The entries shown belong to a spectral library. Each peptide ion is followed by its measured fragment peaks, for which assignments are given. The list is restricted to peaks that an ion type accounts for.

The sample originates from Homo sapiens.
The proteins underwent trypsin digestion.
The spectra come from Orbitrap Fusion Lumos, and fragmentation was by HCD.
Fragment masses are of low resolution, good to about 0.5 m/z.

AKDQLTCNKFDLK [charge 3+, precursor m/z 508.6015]
129.1 = 100 (y1-H2O) | 147.1 = 16 (y1) | 182.0 = 9 (b2-H2O) | 200.1 = 8 (b2) | 213.1 = 14 (b4-H2O²⁺) | 242.2 = 7 (y2-H2O) | 260.2 = 33 (y2) | 485.1 = 12 (y12³⁺ or y8²⁺)
596.4 = 43 (y10-H2O²⁺) | 632.7 = 6 (b11²⁺) | 662.7 = 8 (y11²⁺) | 726.9 = 6 (y12²⁺) | 867.4 = 7 (y7) | 968.5 = 9 (y8) | 969.5 = 6 (y8 13C)
ID confidence: 0.99